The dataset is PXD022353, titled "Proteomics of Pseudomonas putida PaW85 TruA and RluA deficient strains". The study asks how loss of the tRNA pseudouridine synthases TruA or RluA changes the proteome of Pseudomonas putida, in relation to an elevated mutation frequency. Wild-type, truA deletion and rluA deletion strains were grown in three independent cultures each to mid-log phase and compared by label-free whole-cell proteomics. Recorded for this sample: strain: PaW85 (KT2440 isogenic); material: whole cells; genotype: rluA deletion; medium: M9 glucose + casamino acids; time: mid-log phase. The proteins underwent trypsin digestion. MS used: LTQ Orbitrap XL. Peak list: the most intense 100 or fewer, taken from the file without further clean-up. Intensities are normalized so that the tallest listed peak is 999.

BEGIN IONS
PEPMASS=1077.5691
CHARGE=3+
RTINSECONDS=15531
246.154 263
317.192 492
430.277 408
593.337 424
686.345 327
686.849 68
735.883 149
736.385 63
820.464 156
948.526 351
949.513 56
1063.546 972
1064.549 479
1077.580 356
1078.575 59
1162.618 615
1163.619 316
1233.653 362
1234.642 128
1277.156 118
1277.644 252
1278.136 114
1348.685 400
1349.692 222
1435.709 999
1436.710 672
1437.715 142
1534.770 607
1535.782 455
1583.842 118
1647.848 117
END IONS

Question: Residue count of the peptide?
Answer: Residues: 30.

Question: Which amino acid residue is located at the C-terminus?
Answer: The residue is arginine (R).

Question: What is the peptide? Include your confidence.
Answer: DLLNKLNGMGLSDVLIVSDAVDQNLYLAAR [99%]

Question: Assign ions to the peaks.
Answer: 246.154 is y_2; 317.192 is y_3; 430.277 is y_4; 593.337 is y_5; 686.345 is b_13^2; 686.849 is b_13^2 13C; 735.883 is b_14^2; 736.385 is b_14^2 13C; 820.464 is y_7; 948.526 is y_8; 1063.546 is y_9; 1064.549 is y_9 13C; 1162.618 is y_10; 1163.619 is y_10 13C; 1233.653 is y_11; 1348.685 is y_12; 1349.692 is y_12 13C; 1435.709 is y_13; 1436.710 is y_13 13C; 1437.715 is y_13 13C2; 1534.770 is y_14; 1535.782 is y_14 13C; 1583.842 is b_15; 1647.848 is y_15

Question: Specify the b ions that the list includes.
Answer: b13, b14 and b15.

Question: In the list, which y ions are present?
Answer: y2, y3, y4, y5, y7, y8, y9, y10, y11, y12, y13, y14 and y15.